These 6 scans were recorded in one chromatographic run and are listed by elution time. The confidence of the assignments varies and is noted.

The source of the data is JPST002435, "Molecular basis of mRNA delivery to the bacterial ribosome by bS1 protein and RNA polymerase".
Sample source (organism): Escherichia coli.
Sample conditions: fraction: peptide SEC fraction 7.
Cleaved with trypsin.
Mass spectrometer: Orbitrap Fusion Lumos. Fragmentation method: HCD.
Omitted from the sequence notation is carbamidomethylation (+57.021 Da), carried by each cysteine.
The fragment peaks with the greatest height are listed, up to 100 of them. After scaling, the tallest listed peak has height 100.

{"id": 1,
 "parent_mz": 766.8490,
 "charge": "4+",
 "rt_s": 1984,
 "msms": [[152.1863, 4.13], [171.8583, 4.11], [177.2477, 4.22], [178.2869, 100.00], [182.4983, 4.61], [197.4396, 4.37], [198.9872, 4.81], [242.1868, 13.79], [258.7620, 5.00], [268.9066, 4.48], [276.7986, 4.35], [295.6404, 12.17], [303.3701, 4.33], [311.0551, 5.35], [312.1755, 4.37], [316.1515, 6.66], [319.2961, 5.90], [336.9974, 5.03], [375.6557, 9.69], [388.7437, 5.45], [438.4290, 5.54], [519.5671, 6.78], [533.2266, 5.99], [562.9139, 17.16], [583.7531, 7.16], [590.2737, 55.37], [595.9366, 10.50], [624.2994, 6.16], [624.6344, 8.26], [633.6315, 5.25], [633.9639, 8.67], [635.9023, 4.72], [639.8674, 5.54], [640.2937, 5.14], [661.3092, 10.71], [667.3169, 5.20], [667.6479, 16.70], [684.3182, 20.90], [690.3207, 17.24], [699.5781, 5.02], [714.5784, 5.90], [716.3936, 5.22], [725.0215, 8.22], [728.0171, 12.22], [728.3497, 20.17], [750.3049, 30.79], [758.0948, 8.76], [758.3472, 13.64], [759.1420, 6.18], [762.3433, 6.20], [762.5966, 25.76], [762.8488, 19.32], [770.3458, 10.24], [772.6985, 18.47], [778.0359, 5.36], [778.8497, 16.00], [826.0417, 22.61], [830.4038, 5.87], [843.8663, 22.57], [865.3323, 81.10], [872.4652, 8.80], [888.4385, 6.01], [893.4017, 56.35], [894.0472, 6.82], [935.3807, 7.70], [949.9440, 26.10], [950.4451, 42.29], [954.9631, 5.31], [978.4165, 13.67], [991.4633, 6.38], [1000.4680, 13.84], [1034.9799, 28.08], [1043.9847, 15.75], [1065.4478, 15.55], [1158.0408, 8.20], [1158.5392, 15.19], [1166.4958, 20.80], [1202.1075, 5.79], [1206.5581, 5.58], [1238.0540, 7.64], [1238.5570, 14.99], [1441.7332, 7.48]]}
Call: AEKDPEEGGMRPNQM(+15.99)VLTSIDCPTCGR - 80%; else AEKDPEEGGM(+15.99)RPNQMVLTSIDCPTCGR - 5%
Annotation, assuming the first: y5(2+) (295.6404), internal-SID (316.1515), y6(2+) (375.6557), y9(2+) (533.2266), b15(3+) (562.9139), y10(2+) (583.7531), y5 (590.2737), b16(3+) (595.9366), b17(3+) (633.6315), b17(3+) M+1 (633.9639), y11(2+) (640.2937), b18(3+) (667.3169), y6 (750.3049), precursor-H2O(4+) (762.3433), precursor-NH3(4+) (762.5966), precursor-NH3(4+) M+1 (762.8488), b14(2+) (770.3458), b15(2+) (843.8663), y7 (865.3323), b16(2+) (893.4017), b17(2+) (949.9440), b17(2+) M+1 (950.4451), y8 (978.4165), b18-H2O(2+) (991.4633), b18(2+) (1000.4680), b19-H2O(2+) (1034.9799), b19(2+) (1043.9847), y9 (1065.4478), b21(2+) (1158.0408), b21(2+) M+1 (1158.5392), y10 (1166.4958), b22(2+) (1238.0540), b22(2+) M+1 (1238.5570)

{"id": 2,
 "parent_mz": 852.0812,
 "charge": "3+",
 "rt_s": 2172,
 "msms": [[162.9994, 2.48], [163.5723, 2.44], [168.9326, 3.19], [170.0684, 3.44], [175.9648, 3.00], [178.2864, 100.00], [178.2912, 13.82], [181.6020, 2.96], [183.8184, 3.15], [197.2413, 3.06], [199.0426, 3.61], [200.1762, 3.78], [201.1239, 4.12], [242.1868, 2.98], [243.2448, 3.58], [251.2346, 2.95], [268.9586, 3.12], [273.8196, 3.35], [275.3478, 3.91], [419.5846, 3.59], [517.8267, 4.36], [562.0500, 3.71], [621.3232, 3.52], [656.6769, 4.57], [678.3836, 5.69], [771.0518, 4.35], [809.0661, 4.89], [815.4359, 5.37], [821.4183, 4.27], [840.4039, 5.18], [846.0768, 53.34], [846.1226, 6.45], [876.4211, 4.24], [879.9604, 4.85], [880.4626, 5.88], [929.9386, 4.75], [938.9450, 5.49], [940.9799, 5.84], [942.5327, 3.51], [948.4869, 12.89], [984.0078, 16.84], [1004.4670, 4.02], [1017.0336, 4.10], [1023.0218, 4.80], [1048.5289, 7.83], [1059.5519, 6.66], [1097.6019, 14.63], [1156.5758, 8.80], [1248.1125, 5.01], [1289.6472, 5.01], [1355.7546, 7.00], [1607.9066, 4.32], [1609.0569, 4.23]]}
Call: ENSQEAHEAIRPSDVNVMAESLK - 90%
Annotation: y2-H2O (242.1868), y21(3+) (771.0518), y22(3+) (809.0661), y15(2+) (815.4359), precursor-H2O(3+) (846.0768), y16(2+) (879.9604), y16(2+) M+1 (880.4626), b17-H2O(2+) (929.9386), b17(2+) (938.9450), y17(2+) (948.4869), y18(2+) (984.0078), b18(2+) (1004.4670), y19(2+) (1048.5289), y12 (1289.6472)

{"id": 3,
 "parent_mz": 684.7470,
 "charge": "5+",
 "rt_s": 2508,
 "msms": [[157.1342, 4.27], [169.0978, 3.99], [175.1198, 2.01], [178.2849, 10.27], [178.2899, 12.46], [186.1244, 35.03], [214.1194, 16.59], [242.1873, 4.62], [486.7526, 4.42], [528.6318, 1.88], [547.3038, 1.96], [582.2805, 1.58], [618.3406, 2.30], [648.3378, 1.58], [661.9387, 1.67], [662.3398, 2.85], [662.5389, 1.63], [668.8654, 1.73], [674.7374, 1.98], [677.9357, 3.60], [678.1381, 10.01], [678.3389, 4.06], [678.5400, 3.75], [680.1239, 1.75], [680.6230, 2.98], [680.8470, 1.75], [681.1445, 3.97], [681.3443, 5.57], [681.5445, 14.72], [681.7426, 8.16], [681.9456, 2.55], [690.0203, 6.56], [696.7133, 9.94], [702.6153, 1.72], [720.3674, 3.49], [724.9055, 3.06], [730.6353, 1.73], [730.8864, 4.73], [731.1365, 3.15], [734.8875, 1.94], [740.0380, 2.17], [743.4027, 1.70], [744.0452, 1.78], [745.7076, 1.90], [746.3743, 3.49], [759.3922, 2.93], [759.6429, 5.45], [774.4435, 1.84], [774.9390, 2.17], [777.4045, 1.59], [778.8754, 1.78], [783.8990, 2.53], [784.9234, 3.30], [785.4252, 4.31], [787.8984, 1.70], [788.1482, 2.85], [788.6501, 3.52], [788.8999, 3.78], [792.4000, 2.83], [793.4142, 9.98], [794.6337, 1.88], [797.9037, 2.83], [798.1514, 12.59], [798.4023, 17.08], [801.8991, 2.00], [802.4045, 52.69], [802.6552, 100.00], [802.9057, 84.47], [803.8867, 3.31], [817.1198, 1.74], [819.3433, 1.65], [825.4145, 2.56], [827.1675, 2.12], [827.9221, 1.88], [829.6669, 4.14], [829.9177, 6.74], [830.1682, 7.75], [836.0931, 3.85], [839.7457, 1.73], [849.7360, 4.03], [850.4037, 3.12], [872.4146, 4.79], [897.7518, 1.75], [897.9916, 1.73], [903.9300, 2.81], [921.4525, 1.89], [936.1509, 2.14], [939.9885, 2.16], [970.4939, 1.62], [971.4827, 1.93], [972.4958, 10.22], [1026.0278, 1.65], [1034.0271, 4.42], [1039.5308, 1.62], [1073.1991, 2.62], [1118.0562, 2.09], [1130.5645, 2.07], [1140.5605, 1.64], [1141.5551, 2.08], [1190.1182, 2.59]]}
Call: NVGDDLNEGKPTLPLLHAMHHGTPEQAQMIR - 90%
Annotation: y1 (175.1198), a2 (186.1244), b2 (214.1194), y8(2+) (486.7526), y4 (547.3038), y5 (618.3406), y30(5+) (661.9387), precursor-H2O(5+) (681.1445), precursor-NH3(5+) (681.3443), precursor-NH3(5+) M+1 (681.5445), precursor-NH3(5+) M+2 (681.7426), precursor-NH3(5+) M+3 (681.9456), y21(3+) (793.4142), y14(2+) (803.8867), y15(2+) (872.4146), y25(3+) (936.1509), y8 (972.4958), y18(2+) (1034.0271), y10 (1130.5645)

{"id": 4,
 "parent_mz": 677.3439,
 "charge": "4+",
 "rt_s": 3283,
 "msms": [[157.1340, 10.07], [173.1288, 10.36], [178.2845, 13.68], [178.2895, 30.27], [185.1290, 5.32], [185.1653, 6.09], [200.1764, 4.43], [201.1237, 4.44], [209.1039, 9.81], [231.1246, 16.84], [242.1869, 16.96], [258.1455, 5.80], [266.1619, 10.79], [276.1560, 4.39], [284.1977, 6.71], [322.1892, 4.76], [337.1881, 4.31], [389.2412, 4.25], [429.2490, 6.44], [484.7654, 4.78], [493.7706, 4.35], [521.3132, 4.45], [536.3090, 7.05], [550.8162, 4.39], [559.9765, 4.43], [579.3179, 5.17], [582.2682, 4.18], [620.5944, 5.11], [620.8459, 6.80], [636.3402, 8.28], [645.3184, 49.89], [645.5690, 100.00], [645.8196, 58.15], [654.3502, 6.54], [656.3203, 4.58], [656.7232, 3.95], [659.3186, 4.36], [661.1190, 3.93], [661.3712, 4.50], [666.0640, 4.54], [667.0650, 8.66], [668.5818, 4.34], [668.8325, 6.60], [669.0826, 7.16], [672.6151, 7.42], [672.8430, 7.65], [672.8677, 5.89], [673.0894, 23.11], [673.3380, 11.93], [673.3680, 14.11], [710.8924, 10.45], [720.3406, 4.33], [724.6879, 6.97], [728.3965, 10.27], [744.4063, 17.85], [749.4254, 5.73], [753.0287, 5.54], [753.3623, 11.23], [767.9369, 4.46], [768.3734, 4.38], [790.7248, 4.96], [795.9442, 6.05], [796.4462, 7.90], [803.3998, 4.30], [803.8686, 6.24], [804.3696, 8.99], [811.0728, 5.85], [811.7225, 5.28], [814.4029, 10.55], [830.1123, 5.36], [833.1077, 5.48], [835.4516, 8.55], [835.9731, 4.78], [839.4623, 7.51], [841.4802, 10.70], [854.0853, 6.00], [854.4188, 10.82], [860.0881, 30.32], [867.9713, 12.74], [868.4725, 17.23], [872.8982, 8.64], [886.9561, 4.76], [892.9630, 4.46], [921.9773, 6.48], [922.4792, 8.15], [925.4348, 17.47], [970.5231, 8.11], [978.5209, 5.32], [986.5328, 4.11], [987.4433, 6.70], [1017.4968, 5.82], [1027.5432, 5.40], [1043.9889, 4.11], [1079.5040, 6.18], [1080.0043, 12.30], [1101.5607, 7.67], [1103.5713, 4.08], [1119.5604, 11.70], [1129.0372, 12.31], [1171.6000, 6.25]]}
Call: KHAIVAITEHMCDVDELAHFIEK - 99%
Annotation: y2-H2O (258.1455), b2 (266.1619), y2 (276.1560), internal-AIV (284.1977), internal-HAI (322.1892), y5(2+) (337.1881), y3 (389.2412), y7(2+) (429.2490), y8-H2O(2+) (484.7654), y8(2+) (493.7706), y4 (536.3090), b10(2+) (550.8162), y22(4+) (645.3184), y22(4+) M+1 (645.5690), y22(4+) M+2 (645.8196), precursor-H2O(4+) (672.8430), precursor-NH3(4+) (673.0894), precursor-NH3(4+) M+1 (673.3380), y5 (673.3680), y6 (744.4063), y19(3+) (753.0287), y19(3+) M+1 (753.3623), y20(3+) (790.7248), b14(2+) (803.3998), y13(2+) (803.8686), y13(2+) M+1 (804.3696), b21(3+) (811.0728), y21(3+) (814.4029), b22(3+) (854.0853), b22(3+) M+1 (854.4188), y22(3+) (860.0881), b16(2+) (925.4348), y8 (986.5328), y16(2+) (987.4433), b18(2+) (1017.4968), y17(2+) (1043.9889), y18(2+) (1079.5040), y18(2+) M+1 (1080.0043), y9 (1101.5607), y19(2+) (1129.0372)

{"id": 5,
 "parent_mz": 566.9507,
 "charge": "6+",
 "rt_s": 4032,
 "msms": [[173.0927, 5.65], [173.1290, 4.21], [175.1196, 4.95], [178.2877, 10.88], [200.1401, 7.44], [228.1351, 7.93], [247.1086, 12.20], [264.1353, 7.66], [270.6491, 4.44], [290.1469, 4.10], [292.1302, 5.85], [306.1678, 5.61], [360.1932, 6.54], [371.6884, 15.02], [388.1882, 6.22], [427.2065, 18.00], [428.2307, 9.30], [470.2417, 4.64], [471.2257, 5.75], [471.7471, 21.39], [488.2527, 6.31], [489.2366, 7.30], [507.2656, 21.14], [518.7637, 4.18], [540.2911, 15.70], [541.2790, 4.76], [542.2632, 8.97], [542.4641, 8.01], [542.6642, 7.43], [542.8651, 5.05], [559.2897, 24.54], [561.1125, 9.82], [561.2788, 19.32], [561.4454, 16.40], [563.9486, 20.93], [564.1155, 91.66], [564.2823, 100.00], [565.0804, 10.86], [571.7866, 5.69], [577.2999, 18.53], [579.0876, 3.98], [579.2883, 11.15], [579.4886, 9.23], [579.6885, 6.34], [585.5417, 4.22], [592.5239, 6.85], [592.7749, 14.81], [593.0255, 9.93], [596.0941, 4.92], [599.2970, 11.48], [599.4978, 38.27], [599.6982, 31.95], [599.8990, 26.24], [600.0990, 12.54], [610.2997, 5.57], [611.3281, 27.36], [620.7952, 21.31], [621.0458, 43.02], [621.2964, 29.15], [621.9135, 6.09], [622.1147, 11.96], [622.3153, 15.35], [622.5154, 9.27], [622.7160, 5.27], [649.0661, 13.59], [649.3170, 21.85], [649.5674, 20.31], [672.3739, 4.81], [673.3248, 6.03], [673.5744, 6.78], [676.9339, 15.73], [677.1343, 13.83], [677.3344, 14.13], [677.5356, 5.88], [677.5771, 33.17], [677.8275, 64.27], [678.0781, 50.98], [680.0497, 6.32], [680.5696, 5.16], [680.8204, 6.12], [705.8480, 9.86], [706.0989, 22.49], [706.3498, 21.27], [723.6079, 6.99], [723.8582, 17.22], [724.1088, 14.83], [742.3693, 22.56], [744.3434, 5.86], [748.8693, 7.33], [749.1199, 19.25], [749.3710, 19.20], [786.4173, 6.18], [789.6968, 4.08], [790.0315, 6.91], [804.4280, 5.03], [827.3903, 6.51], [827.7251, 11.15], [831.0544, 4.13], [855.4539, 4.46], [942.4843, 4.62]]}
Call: QYITALNIIHYMHDKYSYEASLMALHDR - 99%
Annotation: y1 (175.1196), a2 (264.1353), y4(2+) (270.6491), y2 (290.1469), b2 (292.1302), y5(2+) (306.1678), y6(2+) (371.6884), b3-NH3 (388.1882), y3 (427.2065), y7(2+) (428.2307), y8(2+) (471.7471), b4-H2O (488.2527), b4-NH3 (489.2366), y9(2+) (507.2656), y4 (540.2911), internal-KYSY (542.2632), b5-H2O (559.2897), precursor-H2O(6+) (563.9486), precursor-NH3(6+) (564.1155), precursor-NH3(6+) M+1 (564.2823), y10(2+) (571.7866), b5 (577.2999), y5 (611.3281), b6-H2O (672.3739), y6 (742.3693), b7-H2O (786.4173), y19(3+) (789.6968), y19(3+) M+1 (790.0315), b7 (804.4280), y20(3+) (827.3903), y20(3+) M+1 (827.7251), y7 (855.4539), y8 (942.4843)

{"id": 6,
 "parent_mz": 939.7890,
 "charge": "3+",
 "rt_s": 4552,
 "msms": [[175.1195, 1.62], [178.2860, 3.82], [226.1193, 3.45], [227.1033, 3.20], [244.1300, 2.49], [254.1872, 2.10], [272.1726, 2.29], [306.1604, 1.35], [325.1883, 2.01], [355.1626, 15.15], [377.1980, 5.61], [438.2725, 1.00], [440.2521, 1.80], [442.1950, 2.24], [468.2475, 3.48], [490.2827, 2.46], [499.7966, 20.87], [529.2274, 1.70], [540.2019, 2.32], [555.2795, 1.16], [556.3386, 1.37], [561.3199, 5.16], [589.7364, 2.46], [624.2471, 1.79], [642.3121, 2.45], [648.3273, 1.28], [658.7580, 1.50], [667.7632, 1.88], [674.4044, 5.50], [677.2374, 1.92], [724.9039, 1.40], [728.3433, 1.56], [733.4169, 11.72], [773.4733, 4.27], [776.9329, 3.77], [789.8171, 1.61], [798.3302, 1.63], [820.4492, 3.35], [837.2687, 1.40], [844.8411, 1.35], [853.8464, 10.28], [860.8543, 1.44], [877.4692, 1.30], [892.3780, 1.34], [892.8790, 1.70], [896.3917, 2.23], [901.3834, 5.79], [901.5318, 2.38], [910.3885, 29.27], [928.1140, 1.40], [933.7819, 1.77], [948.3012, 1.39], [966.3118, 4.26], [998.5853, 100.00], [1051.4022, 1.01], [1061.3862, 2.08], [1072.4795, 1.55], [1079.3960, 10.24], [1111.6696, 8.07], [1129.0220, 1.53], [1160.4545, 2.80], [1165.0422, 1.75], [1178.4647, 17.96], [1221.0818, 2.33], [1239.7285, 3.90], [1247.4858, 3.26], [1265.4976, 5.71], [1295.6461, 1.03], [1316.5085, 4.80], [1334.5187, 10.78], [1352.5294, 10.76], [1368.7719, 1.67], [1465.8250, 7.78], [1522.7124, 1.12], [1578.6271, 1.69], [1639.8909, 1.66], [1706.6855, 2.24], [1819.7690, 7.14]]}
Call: ECSHYCELVSSPEQIPQVLAIAMR - 99%
Annotation: y1 (175.1195), internal-PQ (226.1193), internal-PE (227.1033), y2 (306.1604), internal-PQV (325.1883), internal-PEQ (355.1626), y3 (377.1980), internal-IPQV (438.2725), internal-SPEQ (442.1950), internal-PEQI (468.2475), y4 (490.2827), y9(2+) (499.7966), b8(2+) (540.2019), y10(2+) (556.3386), y5 (561.3199), b9(2+) (589.7364), b10-H2O(2+) (624.2471), b11-H2O(2+) (667.7632), y6 (674.4044), b5 (677.2374), y13-NH3(2+) (724.9039), y13(2+) (733.4169), y7 (773.4733), y14(2+) (776.9329), b13(2+) (789.8171), y15(2+) (820.4492), b6 (837.2687), b14-H2O(2+) (844.8411), b14(2+) (853.8464), b15-H2O(2+) (901.3834), y8 (901.5318), b15(2+) (910.3885), precursor-H2O(3+) (933.7819), b7-H2O (948.3012), b7 (966.3118), y9 (998.5853), a8 (1051.4022), b8-H2O (1061.3862), b18(2+) (1072.4795), b8 (1079.3960), y10 (1111.6696), b19(2+) (1129.0220), b9-H2O (1160.4545), b9 (1178.4647), b21(2+) (1221.0818), y11 (1239.7285), b10-H2O (1247.4858), b10 (1265.4976), b11-H2O (1334.5187), b11 (1352.5294), y12 (1368.7719), y13 (1465.8250), b13 (1578.6271), y15 (1639.8909), b14 (1706.6855), b15 (1819.7690)